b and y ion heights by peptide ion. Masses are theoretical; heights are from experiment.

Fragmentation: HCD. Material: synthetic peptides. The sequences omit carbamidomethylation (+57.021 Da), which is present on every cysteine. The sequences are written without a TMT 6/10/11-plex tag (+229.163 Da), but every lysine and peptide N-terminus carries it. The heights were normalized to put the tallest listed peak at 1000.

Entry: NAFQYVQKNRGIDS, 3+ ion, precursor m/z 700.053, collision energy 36
106.050, 42 "y1+";
221.077, 125 "y2+";
344.213, 417 "b1+";
415.250, 500 "b2+";
509.796, 42 "y7++";
547.283, 83 "y5+";
562.319, 458 "b3+";
573.825, 83 "y8++";
623.359, 125 "y9++";
661.326, 125 "y6+";
690.377, 1000 "b4+";
704.891, 167 "y10++";
719.416, 333 "b8++";
768.920, 167 "y11++";
776.438, 250 "b9++";
842.454, 167 "y12++";
853.441, 458 "b5+";
877.973, 292 "y13++";
952.509, 167 "b6+";
1146.643, 125 "y8+"

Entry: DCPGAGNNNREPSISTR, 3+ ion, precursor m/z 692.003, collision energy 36
175.119, 444 "y1+";
345.197, 444 "b1+";
363.199, 111 "y3+";
505.228, 333 "b2+";
643.299, 222 "b10++";
659.302, 333 "b4+";
660.367, 1000 "y6+";
707.820, 333 "b11++";
730.339, 222 "b5+";
785.390, 556 "y15++";
787.361, 222 "b6+";
789.410, 222 "y7+";
799.863, 444 "b13++";
856.405, 333 "b14++";
865.405, 1000 "y16++";
899.921, 222 "b15++";
901.404, 111 "b7+";
950.444, 333 "b16++"

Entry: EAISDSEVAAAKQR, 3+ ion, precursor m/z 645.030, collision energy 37
175.119, 350 "y1+";
303.178, 70 "y2+";
330.721, 30 "y3++";
359.213, 330 "b1+";
366.240, 60 "y4++";
401.758, 100 "y5++";
430.250, 320 "b2+";
437.277, 150 "y6++";
486.811, 550 "y7++";
543.334, 340 "b3+";
551.333, 50 "y8++";
594.849, 1000 "y9++";
630.366, 150 "b4+";
652.362, 60 "y10++";
660.435, 70 "y3+";
695.878, 260 "y11++";
731.473, 160 "y4+";
745.393, 740 "b5+";
752.420, 180 "y12++";
787.939, 410 "y13++";
802.510, 230 "y5+";
815.956, 130 "b12++";
832.425, 220 "b6+";
873.547, 360 "y6+";
879.986, 290 "b13++";
961.468, 740 "b7+";
972.615, 130 "y7+";
1060.536, 110 "b8+";
1101.658, 50 "y8+";
1131.573, 70 "b9+";
1188.690, 80 "y9+";
1202.610, 40 "b10+";
1273.647, 20 "b11+";
1303.717, 60 "y10+";
1390.749, 130 "y11+";
1503.833, 20 "y12+"

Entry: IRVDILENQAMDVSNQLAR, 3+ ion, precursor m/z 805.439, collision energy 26
357.229, 400 "b4++";
534.834, 400 "b7++";
591.856, 200 "b8++";
655.885, 1000 "b9++";
688.374, 400 "y6+";
691.404, 1000 "b10++";
756.924, 400 "b11++";
787.442, 400 "y7+";
814.437, 600 "b12++";
863.972, 200 "b13++";
902.469, 400 "y8+";
1033.510, 400 "y9+";
1104.547, 400 "y10+"